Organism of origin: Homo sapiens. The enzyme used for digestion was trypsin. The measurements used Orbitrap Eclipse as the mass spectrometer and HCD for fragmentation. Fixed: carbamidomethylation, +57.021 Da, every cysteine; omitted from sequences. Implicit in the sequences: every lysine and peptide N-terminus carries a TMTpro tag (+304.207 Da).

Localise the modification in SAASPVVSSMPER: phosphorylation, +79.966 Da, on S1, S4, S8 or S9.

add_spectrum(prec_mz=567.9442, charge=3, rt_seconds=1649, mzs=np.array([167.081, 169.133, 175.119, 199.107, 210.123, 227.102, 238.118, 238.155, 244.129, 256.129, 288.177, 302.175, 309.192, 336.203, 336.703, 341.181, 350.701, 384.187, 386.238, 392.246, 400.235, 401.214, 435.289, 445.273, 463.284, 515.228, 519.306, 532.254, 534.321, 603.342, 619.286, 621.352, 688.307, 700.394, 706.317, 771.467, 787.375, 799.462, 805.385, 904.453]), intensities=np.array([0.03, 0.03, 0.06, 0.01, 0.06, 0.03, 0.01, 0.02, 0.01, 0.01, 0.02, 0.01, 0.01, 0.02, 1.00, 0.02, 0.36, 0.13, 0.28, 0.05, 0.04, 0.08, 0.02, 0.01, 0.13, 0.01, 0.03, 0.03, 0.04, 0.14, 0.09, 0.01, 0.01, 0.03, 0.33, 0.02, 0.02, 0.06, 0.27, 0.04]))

Judged by b1+ at 392.246, b2+ at 463.284 and b3+ at 534.321, the fit is to S4 and not to S1. S4 fits y6+ at 706.317, y7+ at 805.385 and y8+ at 904.453; the alternative, S8, fails to. A modification at S4 accounts for y5+ at 619.286, y6+ at 706.317 and y7+ at 805.385, whereas one at S9 does not. So it is S4: SAAS(+79.97)PVVSSMPER.

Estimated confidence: 0.99
Peaks accounted for: 175.119 y1+, 401.214 y3+, 532.254 y4+, 619.286 y5+, 706.317 y6+, 805.385 y7+, 904.453 y8+, 392.246 b1+, 463.284 b2+, 534.321 b3+, 384.187 y3-NH3+, 515.228 y4-NH3+, 688.307 y6-H2O+, 787.375 y7-H2O+, 445.273 b2-H2O+, 603.342 b4-H3PO4+, 700.394 b5-H3PO4+, 799.462 b6-H3PO4+, 435.289 a2+, 199.107 int(PE-CO), 227.102 int(PE)